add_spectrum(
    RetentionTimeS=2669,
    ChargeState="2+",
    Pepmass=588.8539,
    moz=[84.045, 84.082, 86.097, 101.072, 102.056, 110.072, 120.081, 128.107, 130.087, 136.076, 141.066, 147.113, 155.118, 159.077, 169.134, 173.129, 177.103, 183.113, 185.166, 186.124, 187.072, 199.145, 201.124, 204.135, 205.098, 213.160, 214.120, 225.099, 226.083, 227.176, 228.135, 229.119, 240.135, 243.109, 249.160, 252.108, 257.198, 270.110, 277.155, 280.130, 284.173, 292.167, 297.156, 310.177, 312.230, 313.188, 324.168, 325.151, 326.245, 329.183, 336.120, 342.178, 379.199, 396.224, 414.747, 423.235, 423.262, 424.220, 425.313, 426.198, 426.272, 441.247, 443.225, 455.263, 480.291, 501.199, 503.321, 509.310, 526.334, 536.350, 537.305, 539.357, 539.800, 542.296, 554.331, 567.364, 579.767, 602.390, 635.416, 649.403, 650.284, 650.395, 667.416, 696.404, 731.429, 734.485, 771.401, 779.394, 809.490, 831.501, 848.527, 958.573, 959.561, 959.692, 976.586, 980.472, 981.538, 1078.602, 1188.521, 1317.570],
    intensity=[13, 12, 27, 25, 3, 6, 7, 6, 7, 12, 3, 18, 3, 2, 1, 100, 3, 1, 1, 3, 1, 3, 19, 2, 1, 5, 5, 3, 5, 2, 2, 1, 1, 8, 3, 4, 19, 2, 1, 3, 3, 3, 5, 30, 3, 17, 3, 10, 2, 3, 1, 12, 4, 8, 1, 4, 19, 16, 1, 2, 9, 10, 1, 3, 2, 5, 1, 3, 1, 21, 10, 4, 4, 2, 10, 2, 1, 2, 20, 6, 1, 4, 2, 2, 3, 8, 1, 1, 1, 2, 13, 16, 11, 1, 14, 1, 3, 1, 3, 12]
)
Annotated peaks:
m/z 147.113: y_1
m/z 310.177: y_2
m/z 423.262: y_3
m/z 536.350: y_4
m/z 635.416: y_5
m/z 734.485: y_6
m/z 848.527: y_7
m/z 976.586: y_8
m/z 201.124: b_2
m/z 329.183: b_3
m/z 443.225: b_4
m/z 542.296: b_5
m/z 130.087: y_1-NH3
m/z 292.167: y_2-H2O
m/z 831.501: y_7-NH3
m/z 959.561: y_8-NH3
m/z 183.113: b_2-H2O
m/z 426.198: b_4-NH3
m/z 173.129: a_2
m/z 185.166: VI-CO internal
m/z 186.124: NV-CO internal
m/z 199.145: VV internal
m/z 213.160: VI internal
m/z 214.120: NV internal
m/z 227.176: II internal
m/z 228.135: VQ internal
m/z 243.109: QN internal
m/z 249.160: IY-CO internal
m/z 277.155: IY internal
m/z 312.230: VVI internal
m/z 313.188: NVV internal
m/z 326.245: VII internal
m/z 342.178: VQN internal
m/z 425.313: VVII internal
m/z 426.272: NVVI internal
m/z 441.247: VQNV internal
m/z 84.045: immonium Q-NH3
m/z 84.082: immonium K-NH3
m/z 86.097: immonium L/I
m/z 101.072: immonium Q
m/z 136.076: immonium Y
Ranking:
* TVQNVVIIYK	99%
Mods: none
Theoretical neutral mass: 1175.6914 Da
Error: +1.6 ppm
Cleavages seen: 8 of 9
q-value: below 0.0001

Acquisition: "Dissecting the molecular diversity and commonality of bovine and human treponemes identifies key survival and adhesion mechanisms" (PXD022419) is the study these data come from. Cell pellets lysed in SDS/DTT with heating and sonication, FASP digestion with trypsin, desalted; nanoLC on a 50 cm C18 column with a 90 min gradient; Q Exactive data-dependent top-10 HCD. Sample conditions: organism: Treponema phagedenis; material: cell pellet. The digesting enzyme was trypsin. The mass spectrometer used for acquisition was Q Exactive.